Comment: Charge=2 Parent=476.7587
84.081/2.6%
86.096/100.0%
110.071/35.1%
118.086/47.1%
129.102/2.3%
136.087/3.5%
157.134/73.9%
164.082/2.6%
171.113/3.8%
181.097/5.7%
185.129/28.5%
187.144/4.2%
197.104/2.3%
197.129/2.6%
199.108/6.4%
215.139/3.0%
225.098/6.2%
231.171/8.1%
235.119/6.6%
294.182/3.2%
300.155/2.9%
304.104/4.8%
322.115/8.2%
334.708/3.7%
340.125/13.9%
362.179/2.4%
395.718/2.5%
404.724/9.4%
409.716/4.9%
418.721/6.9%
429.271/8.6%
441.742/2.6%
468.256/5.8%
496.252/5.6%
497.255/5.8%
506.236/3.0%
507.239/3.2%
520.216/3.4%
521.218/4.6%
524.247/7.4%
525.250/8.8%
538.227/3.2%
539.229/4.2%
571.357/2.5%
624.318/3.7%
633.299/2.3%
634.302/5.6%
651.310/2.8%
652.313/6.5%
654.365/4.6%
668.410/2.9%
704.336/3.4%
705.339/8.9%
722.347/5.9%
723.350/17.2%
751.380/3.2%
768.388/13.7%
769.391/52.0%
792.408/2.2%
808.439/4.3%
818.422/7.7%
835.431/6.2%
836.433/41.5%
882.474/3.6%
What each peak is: 118.086 -> y1+, 231.171 -> y2+, 429.271 -> y4+, 768.388 -> y7+, 185.129 -> b2+, 300.155 -> b3+, 524.247 -> b5+, 722.347 -> b7+, 835.431 -> b8+, 506.236 -> b5-H2O+, 704.336 -> b7-H2O+, 157.134 -> a2+, 496.252 -> a5+, 171.113 -> PT-CO internal, 181.097 -> PT-H2O internal, 187.144 -> TI-CO internal, 197.104 -> SH-CO internal, 197.129 -> TI-H2O internal, 199.108 -> PT internal, 215.139 -> TI internal, 225.098 -> SH internal, 235.119 -> HP internal, 322.115 -> DSH-H2O internal, 340.125 -> DSH internal, 86.096 -> L/I immonium, 110.071 -> H immonium
Likeliest peptide: ALDSHPTIV
Reliability: confident
Modifications: none | Molecular formula: C42H69N11O14 | Monoisotopic mass: 951.5025 Da | Explained intensity: 61% | Bonds covered: 5 of 8 | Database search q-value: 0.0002 | Order not shown by the fragments: A1-L2, S4-H5, P6-T7

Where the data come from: Sample from Homo sapiens. Sample details: run type: fraction series; strain: SK-N-MC expressing HLA-A*02:01; material: cells; health: Ewing sarcoma; treatment: interferon gamma; dose: 100 IU/mL; time: 24 h; extract: HLA class I peptides (bb7.2 immunoprecipitation); fraction: 9. Digestion: none; peptides measured without protease treatment. The mass spectrometer used was Orbitrap Fusion, with HCD as the fragmentation method.